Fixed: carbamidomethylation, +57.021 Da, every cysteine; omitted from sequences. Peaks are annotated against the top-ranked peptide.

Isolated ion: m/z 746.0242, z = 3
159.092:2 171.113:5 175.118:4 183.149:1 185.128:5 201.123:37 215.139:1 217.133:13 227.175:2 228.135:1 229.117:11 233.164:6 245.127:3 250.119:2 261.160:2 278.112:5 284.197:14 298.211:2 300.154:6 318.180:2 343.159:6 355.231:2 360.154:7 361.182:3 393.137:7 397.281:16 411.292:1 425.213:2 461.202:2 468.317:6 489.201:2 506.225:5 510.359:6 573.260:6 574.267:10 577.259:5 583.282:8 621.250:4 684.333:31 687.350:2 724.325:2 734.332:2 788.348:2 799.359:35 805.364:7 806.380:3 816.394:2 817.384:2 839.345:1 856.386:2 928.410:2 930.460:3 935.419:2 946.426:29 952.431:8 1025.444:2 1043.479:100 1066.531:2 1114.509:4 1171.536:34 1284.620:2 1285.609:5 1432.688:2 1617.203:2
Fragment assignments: y1 +R at 175.118, y3 +SY at 425.213, y5 +GT at 583.282, y6 +T at 684.333, y7 +D at 799.359, y8 +F at 946.426, y9 +P at 1043.479, y10 +A at 1114.509, y11 +G at 1171.536, y12 +I at 1284.620, b2 +DI at 229.117, b3 +N at 343.159, b4 +Y at 506.225, b5 +D at 621.250, b6 +I at 734.332, b7 +A at 805.364, b8 +F at 952.431, y8-H2O at 928.410, y11-H2O^2 at 577.259, b4-NH3 at 489.201, b7-NH3 at 788.348, b8-NH3 at 935.419, a2 at 201.123, IG internal at 171.113, IA internal at 185.128, PF-CO internal at 217.133, IN internal at 228.135, FI-CO internal at 233.164, PF internal at 245.127, NY-CO internal at 250.119, FI internal at 261.160, NY internal at 278.112, DIA internal at 300.154, FIG internal at 318.180, PFD internal at 360.154, NYD internal at 393.137, PFDT internal at 461.202
Proposed sequence: DINYDIAFIGAPFDTGTSYR
P(correct): 0.99
Runners-up: -
Modifications: none; Formula: C102H146N24O33; Calculated mass: 2235.0484 Da; Mass error: +1.1 ppm; Share of listed intensity explained: 80%; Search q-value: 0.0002; Protein match: agmatinase (SMACR_04037, A0A8S8ZX87); Residues: 69-88; Taxon: Sordaria macrospora; Measured neutral mass: 2235.051 Da; Order not shown by the fragments: D1-I2, G16-T17, S18-Y19

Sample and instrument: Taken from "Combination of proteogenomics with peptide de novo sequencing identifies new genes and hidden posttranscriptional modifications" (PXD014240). In terms of species, the sample is from Sordaria macrospora. Recorded for this sample: strain: R19027 (wild type); genotype: wild type; genome: PRJNA391581; material: mycelium; time: 7 days; medium: BMM liquid medium; method: trypsin digestion, pH 8. Proteins were digested with trypsin.